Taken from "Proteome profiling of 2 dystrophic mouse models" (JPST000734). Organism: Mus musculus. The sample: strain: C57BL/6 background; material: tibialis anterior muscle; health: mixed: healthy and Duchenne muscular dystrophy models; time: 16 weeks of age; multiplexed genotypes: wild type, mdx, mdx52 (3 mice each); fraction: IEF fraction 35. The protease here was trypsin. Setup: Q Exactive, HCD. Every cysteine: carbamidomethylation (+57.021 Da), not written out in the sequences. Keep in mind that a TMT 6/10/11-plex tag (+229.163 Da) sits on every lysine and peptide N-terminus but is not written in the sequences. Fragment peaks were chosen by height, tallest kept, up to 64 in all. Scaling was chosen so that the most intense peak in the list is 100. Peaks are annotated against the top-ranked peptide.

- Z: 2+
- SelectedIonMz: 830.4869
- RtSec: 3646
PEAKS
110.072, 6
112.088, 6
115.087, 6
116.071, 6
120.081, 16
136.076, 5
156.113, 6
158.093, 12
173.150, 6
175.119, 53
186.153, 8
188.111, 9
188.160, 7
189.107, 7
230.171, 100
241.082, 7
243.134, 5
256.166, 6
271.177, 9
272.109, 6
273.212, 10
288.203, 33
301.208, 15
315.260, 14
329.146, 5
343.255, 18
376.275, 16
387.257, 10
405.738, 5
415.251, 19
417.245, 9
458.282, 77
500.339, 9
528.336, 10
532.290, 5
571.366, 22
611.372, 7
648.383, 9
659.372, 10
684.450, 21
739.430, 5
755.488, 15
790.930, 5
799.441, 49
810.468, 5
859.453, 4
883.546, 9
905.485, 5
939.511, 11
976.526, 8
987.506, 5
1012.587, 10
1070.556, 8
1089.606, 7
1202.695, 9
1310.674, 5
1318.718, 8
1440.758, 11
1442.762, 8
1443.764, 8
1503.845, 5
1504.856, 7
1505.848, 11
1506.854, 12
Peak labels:
175.12  y1 +R
288.20  y2 +L
648.38  y5 +VNF
905.49  y7 +QE
976.53  y8 +A
1089.61  y9 +L
1202.70  y10 +I
343.26  b1 +L
458.28  b2 +D
571.37  b3 +I
684.45  b4 +L
755.49  b5 +A
883.55  b6 +Q
1012.59  b7 +E
158.09  y1-NH3
271.18  y2-NH3
532.29  y4-NH3
315.26  a1
329.15  internal AQE
112.09  imm. R-NH3
120.08  imm. F
230.17  tag ion
Proposed peptides:
* LDILAQEVNFLR [99%]
Calculated mass: 1658.9558 Da
Bond coverage: 9 of 11
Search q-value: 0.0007
From protein: Keratin, type II cytoskeletal 2 epidermal (Krt2, Q3TTY5)
Protein positions: 324-335